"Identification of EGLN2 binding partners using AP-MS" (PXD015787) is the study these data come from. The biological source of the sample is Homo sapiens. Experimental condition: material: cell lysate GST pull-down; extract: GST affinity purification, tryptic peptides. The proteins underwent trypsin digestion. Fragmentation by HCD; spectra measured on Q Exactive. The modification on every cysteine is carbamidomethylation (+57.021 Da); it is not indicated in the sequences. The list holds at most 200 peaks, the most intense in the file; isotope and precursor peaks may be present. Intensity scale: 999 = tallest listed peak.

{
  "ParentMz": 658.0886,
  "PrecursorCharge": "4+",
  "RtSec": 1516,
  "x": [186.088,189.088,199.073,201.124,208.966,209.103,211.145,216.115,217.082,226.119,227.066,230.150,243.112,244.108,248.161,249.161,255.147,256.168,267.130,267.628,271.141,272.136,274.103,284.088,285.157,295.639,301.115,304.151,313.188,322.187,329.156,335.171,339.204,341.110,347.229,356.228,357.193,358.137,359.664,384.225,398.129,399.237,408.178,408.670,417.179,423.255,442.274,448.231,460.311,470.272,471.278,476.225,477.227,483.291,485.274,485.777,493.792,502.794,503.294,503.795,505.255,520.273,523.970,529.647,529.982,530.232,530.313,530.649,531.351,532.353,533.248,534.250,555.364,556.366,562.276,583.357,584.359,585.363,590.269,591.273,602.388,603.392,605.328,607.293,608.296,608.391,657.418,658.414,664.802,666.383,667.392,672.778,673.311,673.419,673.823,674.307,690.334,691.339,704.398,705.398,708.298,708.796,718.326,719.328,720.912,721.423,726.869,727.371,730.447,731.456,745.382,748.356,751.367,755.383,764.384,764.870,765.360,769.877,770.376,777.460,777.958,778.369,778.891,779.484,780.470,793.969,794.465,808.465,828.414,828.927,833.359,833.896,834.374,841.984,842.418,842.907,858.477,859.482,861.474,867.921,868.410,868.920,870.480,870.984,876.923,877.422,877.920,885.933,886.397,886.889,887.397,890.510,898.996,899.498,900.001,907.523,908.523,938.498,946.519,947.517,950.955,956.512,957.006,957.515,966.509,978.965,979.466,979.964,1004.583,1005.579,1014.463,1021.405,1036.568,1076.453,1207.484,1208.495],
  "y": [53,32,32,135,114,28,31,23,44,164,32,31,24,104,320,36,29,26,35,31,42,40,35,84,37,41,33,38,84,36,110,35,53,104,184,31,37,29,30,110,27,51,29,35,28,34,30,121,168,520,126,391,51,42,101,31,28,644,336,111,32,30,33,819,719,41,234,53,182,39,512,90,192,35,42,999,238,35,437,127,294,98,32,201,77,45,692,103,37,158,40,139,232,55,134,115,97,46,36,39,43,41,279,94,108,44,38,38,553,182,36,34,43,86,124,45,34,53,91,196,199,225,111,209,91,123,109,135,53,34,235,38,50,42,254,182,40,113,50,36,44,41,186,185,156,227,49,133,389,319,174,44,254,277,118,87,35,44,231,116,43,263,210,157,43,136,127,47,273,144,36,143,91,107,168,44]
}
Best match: RDGFGGQDGGELRPLQSEGAAALVTK
Probability correct: 0.99
Mods: none; Elemental formula: C111H181N35O39; Monoisotopic mass: 2628.3256 Da; Precursor error: -0.1 ppm; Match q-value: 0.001; Order taken from the database: R1-D2, P14-Q16
Peak identities:
internal-GQ 186.088
internal-SE-CO 189.088
internal-SE-H2O 199.073
internal-VT 201.124
internal-PL 211.145
internal-SE 217.082
y2-H2O 230.150
y2 248.161
internal-AAL 256.168
b5(2+) 267.130
internal-GAAA 271.141
b2 272.136
internal-SEG 274.103
b6(2+) 295.639
internal-GQD 301.115
b3 329.156
internal-PLQ 339.204
y3 347.229
internal-GGQD 358.137
b7(2+) 359.664
internal-ELR 399.237
b8-H2O(2+) 408.178
b8-NH3(2+) 408.670
b8(2+) 417.179
a4 448.231
y4 460.311
b4 476.225
b4 M+1 477.227
a5 505.255
y5 531.351
y5 M+1 532.353
b5 533.248
b5 M+1 534.250
a6 562.276
b6 590.269
b6 M+1 591.273
y6 602.388
y6 M+1 603.392
b13-NH3(2+) 664.802
b13(2+) 673.311
y7 673.419
a7 690.334
a7 M+1 691.339
b7 718.326
b7 M+1 719.328
y14(2+) 720.912
y8 730.447
y8 M+1 731.456
b15-NH3(2+) 769.877
b15-NH3(2+) M+1 770.376
y15(2+) 777.460
y15(2+) M+1 777.958
b25(3+) 828.414
b8 833.359
b16-NH3(2+) 833.896
y16(2+) 841.984
b16(2+) 842.418
y9 859.482
y17-H2O(2+) 861.474
y17(2+) 870.480
y17(2+) M+1 870.984
b17-H2O(2+) 876.923
b17-NH3(2+) 877.422
b17-NH3(2+) M+1 877.920
b17(2+) 885.933
y18(2+) 898.996
y18(2+) M+1 899.498
y18(2+) M+2 900.001
y10 946.519
y10 M+1 947.517
y19(2+) 956.512
y19(2+) M+1 957.006
y19(2+) M+2 957.515
b19(2+) 978.965
b19(2+) M+1 979.466
b19(2+) M+2 979.964
b11 1076.453